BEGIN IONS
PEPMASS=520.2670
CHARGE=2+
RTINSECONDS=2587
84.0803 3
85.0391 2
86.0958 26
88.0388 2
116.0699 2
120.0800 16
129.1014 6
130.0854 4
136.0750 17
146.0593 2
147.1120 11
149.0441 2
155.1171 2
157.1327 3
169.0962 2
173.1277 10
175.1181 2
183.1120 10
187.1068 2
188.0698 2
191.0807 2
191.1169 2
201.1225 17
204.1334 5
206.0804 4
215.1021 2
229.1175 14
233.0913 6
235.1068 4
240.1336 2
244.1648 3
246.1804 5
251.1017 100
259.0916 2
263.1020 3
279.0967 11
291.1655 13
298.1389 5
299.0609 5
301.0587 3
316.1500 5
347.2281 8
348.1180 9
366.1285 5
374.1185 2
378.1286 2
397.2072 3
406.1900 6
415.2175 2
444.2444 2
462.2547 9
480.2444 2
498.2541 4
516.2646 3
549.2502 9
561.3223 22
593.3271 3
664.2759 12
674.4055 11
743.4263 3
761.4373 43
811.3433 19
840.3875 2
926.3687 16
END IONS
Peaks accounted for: [(147.1120, "y1"), (246.1804, "y2"), (347.2281, "y3"), (462.2547, "y4"), (561.3223, "y5"), (674.4055, "y6"), (761.4373, "y7"), (279.0967, "b2"), (366.1285, "b3"), (129.1014, "y1-H2O"), (130.0854, "y1-NH3"), (444.2444, "y4-H2O"), (743.4263, "y7-H2O"), (348.1180, "b3-H2O"), (88.0388, "a1"), (251.1017, "a2"), (173.1277, "SI-CO internal"), (183.1120, "SI-H2O internal"), (187.1068, "VD-CO internal"), (201.1225, "SI internal"), (215.1021, "VD internal"), (298.1389, "VDT-H2O internal"), (316.1500, "VDT internal"), (415.2175, "SIVD internal"), (84.0803, "immonium K-NH3"), (86.0958, "immonium L/I"), (136.0750, "immonium Y")]
Match: DYSIVDTVK (prob. 99%)
Modifications: none | Precursor error: -3.7 ppm | Explained intensity: 65% | Bonds covered: 7 of 8 | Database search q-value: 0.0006 | Residues the ladder does not order: D1-Y2

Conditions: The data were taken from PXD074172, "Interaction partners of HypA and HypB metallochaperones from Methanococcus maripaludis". organism=Methanococcus maripaludis. The sample: material: Strep-Tactin affinity-purified protein complexes. The protein sample was treated with trypsin for digestion. These spectra were measured on Orbitrap Fusion Lumos.